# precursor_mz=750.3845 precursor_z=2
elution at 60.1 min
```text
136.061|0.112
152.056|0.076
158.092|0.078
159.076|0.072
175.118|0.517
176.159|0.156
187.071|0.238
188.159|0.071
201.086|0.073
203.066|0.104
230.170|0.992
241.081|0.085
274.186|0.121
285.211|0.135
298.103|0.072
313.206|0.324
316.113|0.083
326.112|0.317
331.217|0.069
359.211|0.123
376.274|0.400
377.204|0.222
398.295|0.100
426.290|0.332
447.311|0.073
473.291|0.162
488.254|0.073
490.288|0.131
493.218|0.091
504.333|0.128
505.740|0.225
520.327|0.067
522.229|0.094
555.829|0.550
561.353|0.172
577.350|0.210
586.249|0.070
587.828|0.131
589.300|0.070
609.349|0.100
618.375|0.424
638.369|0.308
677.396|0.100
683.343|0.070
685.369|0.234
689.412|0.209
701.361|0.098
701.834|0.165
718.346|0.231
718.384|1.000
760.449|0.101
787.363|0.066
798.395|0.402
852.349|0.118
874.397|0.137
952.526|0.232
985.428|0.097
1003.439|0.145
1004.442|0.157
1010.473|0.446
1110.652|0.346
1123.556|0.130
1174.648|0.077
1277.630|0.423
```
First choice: [+229.1629]-M[+15.9949]LPDK[+229.1629]DC[+47.9847]R - 0.90
Mods: a TMT 6/10/11-plex tag on the N-terminus, oxidation on M1, a TMT 6/10/11-plex tag on K5 and trioxidation on C7 | Formula: C55[13C]8H108N14[15N]2O21S2 | Monoisotopic mass: 1498.7525 Da | Matched intensity: 46% | Cleavages seen: 5 of 7 | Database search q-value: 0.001 | Protein match: Cofilin-1 (CFL1, P23528) | Taxon: Homo sapiens | Order not shown by the fragments: P3-D4, K5-D6
Fragment ions: [(158.092, "y1-NH3"), (175.118, "y1"), (230.170, "whole tag"), (326.112, "y2"), (377.204, "b1"), (426.290, "b2-CH4SO"), (490.288, "b2"), (505.740, "y6++"), (587.828, "b6++"), (638.369, "b4-CH4SO"), (685.369, "int. PDK[+229.1629]D"), (718.384, "p-CH4SO++"), (798.395, "y4"), (1010.473, "y6"), (1110.652, "b6-CH4SO"), (1123.556, "y7"), (1174.648, "b6")]

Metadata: The material is from Homo sapiens. The sample: material: cells; medium: IMDM with GlutaMAX and 10% fetal bovine serum; extract: pSer/pThr phosphopeptides (Ti4+-IMAC). The digest was prepared with trypsin. Data were collected with HCD fragmentation on Q Exactive Plus.